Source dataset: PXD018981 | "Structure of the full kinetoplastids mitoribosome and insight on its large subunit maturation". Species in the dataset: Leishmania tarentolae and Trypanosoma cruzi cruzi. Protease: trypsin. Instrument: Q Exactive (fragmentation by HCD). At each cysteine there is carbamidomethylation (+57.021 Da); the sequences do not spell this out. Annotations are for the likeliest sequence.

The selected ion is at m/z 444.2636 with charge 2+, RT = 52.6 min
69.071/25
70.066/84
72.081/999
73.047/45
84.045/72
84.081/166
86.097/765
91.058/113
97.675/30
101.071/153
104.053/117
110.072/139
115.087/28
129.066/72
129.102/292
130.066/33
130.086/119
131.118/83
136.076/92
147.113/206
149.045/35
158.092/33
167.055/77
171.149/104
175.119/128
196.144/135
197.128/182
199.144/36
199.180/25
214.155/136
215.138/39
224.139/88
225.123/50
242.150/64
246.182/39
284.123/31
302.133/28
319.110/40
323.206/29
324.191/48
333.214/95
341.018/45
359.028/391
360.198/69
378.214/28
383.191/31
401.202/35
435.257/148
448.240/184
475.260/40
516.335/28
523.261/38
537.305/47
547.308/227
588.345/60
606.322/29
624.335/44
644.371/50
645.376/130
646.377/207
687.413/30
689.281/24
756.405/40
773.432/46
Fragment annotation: 147.113 = y1 +K, 246.182 = y2 +V, 333.214 = y3 +S, 448.240 = y4 +D, 547.308 = y5 +V, 646.377 = y6 +V, 242.150 = b2 +QL, 129.102 = y1-H2O, 130.086 = y1-NH3, 224.139 = b2-H2O, 225.123 = b2-NH3, 323.206 = b3-H2O, 324.191 = b3-NH3, 537.305 = b5-H2O, 624.335 = b6-H2O, 101.071 = a1, 214.155 = a2, 435.257 = precursor-H2O^2, 171.149 = internal-VV-CO, 199.144 = internal-VV, 284.123 = internal-VDS-H2O, 302.133 = internal-VDS, 401.202 = internal-VVDS, 72.081 = imm(V), 84.045 = imm(Q-NH3), 84.081 = imm(K-NH3), 86.097 = imm(L/I)
Top hit: QLVVDSVK 99%
Precursor error: +0.3 ppm; Cleavages seen: 6 of 7; Neutral mass: 886.513 Da; Order not shown by the fragments: Q1-L2